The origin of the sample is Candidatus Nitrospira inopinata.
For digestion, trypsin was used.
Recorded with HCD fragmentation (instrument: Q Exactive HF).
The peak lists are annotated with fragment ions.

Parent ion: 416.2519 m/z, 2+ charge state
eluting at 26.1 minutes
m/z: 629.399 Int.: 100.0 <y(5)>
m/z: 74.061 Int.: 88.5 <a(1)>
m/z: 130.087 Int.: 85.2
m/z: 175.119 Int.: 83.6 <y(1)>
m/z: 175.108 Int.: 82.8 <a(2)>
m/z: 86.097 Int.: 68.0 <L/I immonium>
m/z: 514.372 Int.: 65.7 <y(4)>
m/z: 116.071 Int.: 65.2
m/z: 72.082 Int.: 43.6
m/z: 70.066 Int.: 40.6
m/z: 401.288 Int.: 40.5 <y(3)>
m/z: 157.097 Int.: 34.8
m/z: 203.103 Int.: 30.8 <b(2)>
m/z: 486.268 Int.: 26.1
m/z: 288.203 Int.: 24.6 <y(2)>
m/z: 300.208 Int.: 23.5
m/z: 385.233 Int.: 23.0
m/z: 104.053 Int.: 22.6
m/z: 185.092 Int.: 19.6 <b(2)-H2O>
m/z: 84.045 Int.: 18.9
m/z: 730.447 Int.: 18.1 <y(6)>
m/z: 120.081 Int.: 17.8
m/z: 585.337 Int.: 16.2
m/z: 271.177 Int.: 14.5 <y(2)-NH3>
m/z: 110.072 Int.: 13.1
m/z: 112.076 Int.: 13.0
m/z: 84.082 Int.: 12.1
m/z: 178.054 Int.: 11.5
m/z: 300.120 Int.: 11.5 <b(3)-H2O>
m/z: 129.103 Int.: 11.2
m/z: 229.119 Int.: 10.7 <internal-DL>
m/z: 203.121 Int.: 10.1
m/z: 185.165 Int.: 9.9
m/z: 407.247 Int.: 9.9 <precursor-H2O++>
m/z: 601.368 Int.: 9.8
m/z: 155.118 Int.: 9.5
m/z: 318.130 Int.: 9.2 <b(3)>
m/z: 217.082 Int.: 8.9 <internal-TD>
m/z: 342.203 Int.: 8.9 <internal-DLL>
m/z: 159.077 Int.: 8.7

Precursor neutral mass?
A neutral mass of 830.489 Da follows from (m/z − 1.00728) × 2.

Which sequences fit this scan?
TTDLLLR (high)

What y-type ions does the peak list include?
y1, y2, y3, y4, y5 and y6.